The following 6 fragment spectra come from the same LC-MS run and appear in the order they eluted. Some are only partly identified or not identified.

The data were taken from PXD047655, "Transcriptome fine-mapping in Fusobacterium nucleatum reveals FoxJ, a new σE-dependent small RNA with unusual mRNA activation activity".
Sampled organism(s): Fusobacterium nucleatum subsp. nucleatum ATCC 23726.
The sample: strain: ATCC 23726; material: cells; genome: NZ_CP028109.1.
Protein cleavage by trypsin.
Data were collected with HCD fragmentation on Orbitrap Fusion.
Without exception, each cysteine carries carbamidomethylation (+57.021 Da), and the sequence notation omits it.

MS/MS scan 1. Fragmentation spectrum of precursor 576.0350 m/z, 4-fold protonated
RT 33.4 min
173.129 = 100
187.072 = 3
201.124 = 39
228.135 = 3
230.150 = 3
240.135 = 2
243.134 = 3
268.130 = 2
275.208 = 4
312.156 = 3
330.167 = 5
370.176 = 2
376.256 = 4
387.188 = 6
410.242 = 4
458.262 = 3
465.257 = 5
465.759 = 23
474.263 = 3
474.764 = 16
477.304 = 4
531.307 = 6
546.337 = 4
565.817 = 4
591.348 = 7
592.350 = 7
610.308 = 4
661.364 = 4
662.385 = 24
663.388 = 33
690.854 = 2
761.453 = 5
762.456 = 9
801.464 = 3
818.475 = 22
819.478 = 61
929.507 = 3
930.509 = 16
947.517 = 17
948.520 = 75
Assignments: y5 at 546.337 | y6 +N[Deamidated] at 661.364 | y14^2 at 690.854 | y18^3 at 610.308 | b3 +GAV at 228.135
Sequences that fit:
- GAVMNPVDHPHGGGEGKN[Deamidated]SVGRK 60%
- something unlisted 40%

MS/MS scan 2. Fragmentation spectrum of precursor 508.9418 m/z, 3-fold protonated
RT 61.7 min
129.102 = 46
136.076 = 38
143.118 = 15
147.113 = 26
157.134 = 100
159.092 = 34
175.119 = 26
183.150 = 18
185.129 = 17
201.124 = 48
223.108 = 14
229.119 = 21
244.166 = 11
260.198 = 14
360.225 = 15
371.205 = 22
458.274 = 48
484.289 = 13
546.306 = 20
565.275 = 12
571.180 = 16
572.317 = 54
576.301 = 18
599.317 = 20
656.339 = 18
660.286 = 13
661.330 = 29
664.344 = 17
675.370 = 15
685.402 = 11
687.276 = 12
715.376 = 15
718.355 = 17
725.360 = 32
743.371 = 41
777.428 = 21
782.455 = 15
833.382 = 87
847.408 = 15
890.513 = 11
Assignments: y1 +R at 175.119 | y4 +PVS at 458.274 | y5 +N at 572.317 | y6 +I at 685.402 | y7 +P at 782.455 | b3 +RVD at 371.205 | b4 +I at 484.289 | b5 +N[Deamidated] at 599.317 | b6 +G at 656.339 | b7 +S at 743.371 | b7-H2O at 725.360 | a7 at 715.376
Sequences that fit:
- RVDIN[Deamidated]GSPINPVSR 99%
PTMs: deamidation on N5
Protein match: V-type ATP synthase beta chain (atpB, Q8RI79)
Order not shown by the fragments: R1-D3, P11-S13

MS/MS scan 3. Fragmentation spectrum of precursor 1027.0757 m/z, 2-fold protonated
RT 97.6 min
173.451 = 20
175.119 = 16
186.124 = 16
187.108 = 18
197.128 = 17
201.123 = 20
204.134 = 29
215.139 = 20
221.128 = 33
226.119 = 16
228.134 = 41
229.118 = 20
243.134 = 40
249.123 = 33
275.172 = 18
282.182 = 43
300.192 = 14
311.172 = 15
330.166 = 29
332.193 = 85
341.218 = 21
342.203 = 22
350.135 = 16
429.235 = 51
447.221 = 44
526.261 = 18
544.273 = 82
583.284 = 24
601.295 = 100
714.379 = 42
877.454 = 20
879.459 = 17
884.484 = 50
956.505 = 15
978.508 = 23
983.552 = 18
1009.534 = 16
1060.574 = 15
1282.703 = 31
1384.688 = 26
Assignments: y2 +GK at 204.134 | y3 +A at 275.172 | y4 +G at 332.193 | y5 +N[Deamidated] at 447.221 | y6 +P at 544.273 | y7 +G at 601.295 | y8 +L at 714.379 | y10 +GL at 884.484 | y11 +V at 983.552 | y14 +GEI at 1282.703 | b2 +VS at 187.108 | b3 +L at 300.192 | b4 +E at 429.235 | b9 at 956.505 | y2-H2O at 186.124 | b3-H2O at 282.182 | int SL at 201.123 | int LE-CO at 215.139 | int EV at 229.118 | int LE at 243.134 | int SLE at 330.166 | int GLLG at 341.218 | int LEV at 342.203
Sequences that fit:
- VSLEVNKGEIVGLLGPN[Deamidated]GAGK as its M+1 isotope 90%
PTMs: deamidation on N17
Protein match: ABC transporter, ATP-binding protein (HMPREF0397_0631, D5RBP6)
Order not shown by the fragments: V1-S2, V5-K7, G8-E9, G12-L13, G20-K21

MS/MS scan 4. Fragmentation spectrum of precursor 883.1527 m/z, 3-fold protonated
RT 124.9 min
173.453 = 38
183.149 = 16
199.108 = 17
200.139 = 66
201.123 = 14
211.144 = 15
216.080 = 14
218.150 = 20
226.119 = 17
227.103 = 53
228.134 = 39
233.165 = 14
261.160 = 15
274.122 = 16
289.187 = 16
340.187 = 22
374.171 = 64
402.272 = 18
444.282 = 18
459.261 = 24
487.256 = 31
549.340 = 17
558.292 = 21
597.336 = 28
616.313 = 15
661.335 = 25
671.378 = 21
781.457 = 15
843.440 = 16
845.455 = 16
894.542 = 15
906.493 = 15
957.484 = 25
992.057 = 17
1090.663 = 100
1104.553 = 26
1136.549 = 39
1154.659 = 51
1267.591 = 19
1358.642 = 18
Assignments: y5 at 661.335 | y7 +AI at 845.455 | y10 +PVI at 1154.659 | b2 +IP at 211.144 | b3 +E at 340.187 | b4 +F at 487.256 | b6 +IA at 671.378 | y5-CH4SO at 597.336 | y7-CH4SO at 781.457 | y8-CH4SO at 894.542 | y10-CH4SO at 1090.663 | a2 at 183.149 | a4 at 459.261
Sequences that fit:
- IPEFIAIQLNDTHPVIAIPELM[Oxidation]R as its M+1 isotope 90%
PTMs: oxidation on M22
Protein match: Alpha-1,4 glucan phosphorylase (glgP, D5RDL7)
Order not shown by the fragments: I1-P2, I5-A6, I7-H13, P14-I16, A17-I18, P19-R23

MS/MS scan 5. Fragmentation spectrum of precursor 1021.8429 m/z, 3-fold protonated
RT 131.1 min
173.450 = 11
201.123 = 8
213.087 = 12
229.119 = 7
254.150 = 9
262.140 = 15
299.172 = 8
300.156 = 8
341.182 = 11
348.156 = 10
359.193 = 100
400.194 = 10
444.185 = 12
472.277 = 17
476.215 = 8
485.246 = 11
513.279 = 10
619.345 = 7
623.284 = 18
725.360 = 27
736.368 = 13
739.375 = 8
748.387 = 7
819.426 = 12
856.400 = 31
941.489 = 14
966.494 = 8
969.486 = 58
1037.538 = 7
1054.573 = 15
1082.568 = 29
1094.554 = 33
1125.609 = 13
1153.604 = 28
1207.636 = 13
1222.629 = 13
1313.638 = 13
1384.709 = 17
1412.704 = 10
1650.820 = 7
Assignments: y2 +DK at 262.140 | y3 +P at 359.193 | y4 +I at 472.277 | y5 +F at 619.345 | y6 +E at 748.387 | y7 +A at 819.426 | y8 +F at 966.494 | y9 +A at 1037.538 | y10 +G at 1094.554 | y11 +I at 1207.636 | y17 at 1650.820 | b3 +ENR at 400.194 | b4 +L at 513.279 | b6 +PD at 725.360 | b7 +M at 856.400 | b8 +I at 969.486 | b8^2 at 485.246 | b9 +I at 1082.568 | b10 +A at 1153.604 | b11 +C at 1313.638 | b12 +V at 1412.704 | y3-H2O at 341.182 | a8 at 941.489 | a9 at 1054.573 | a10 at 1125.609 | a12 at 1384.709 | int PD at 213.087 | int NAI at 299.172 | int FAE at 348.156
Sequences that fit:
- ENRLPDMIIACVGGGSNAIGAFAEFIPDK as its M+1 isotope 98%
PTMs: only the fixed ones
Protein match: Tryptophan synthase beta chain (trpB, Q8RGH8)
Order not shown by the fragments: E1-R3, P5-D6, G13-A18, D28-K29

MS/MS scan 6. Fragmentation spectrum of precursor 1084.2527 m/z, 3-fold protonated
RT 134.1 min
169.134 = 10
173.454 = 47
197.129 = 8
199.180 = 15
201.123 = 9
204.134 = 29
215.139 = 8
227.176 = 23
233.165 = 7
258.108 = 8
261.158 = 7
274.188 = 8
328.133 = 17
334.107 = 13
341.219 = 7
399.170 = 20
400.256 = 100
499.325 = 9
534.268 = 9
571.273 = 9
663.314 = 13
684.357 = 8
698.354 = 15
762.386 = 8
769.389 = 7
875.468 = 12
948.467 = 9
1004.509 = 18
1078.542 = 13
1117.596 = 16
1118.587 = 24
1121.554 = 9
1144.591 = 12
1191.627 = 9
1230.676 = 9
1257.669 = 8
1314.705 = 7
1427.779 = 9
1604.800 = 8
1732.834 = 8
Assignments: y2 +GK at 204.134 | y4 +PV at 400.256 | y5 +V at 499.325 | y10 at 1078.542 | y11 +I at 1191.627 | b6 at 571.273 | b13 at 1314.705 | b14 +L at 1427.779 | int AAD at 258.108
Sequences that fit:
- GIPSN[Deamidated]TGLLTYPVLM[Oxidation]AADILIYDSDVVPVGK as its M+2 isotope 80%
- GIPSNTGLLTYPVLM[Oxidation]AADILIYDSDVVPVGK as its M+3 isotope 10%
A deamidated peptide is hard to tell from a heavier isotope of the unmodified one.
Protein match: Tryptophan--tRNA ligase (trpS, Q8RGA3)